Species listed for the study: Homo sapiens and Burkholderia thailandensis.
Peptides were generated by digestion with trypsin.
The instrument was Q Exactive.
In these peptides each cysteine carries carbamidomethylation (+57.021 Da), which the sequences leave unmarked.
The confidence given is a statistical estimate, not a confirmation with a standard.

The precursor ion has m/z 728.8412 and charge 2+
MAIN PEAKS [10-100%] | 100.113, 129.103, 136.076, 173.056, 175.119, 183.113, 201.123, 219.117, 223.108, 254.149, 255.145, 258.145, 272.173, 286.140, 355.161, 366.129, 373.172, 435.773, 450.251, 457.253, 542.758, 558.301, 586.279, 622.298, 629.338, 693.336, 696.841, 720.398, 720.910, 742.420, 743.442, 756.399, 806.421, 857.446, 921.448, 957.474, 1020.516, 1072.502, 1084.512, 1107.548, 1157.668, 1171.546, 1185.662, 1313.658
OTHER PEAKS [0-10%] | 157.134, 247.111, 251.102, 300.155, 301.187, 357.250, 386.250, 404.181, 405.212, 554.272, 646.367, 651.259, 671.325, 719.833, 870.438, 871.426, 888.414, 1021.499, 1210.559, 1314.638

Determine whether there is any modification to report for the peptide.
Yes, this peptide has oxidation on M11.

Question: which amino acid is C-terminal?
Arginine (R).

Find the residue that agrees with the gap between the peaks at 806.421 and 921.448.
The gap is 115.027, which matches aspartate (D), residue mass 115.027.

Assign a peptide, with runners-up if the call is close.
DGLSYDLAGDM(ox)KR, very strong

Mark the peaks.
imm. Y at 136.076, b2 at 173.056, y1 at 175.119, a3 at 258.145, b3 at 286.140, internal DLA at 300.155, b4-H2O at 355.161, internal SYD at 366.129, b4 at 373.172, y3-CH4SO at 386.250, y3 at 450.251, y9++ at 542.758, y10-CH4SO++ at 554.272, y5-CH4SO at 558.301, y10++ at 586.279, y5 at 622.298, y6-CH4SO at 629.338, b6 at 651.259, y12++ at 671.325, y6 at 693.336, prec-CH4SO++ at 696.841, prec-H2O++ at 719.833, y7-CH4SO at 742.420, y7 at 806.421, y8-CH4SO at 857.446, y8 at 921.448, y9-CH4SO at 1020.516, y9 at 1084.512, y10-CH4SO at 1107.548, y10 at 1171.546

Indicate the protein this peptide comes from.
Uncharacterized protein (C7S16_6530, A0AAW9CSS3, Burkholderia thailandensis), residues 76 to 88.

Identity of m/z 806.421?
m/z 806.421 is due to y7, that is, the last 7 residues (LAGDMKR), charge 1+.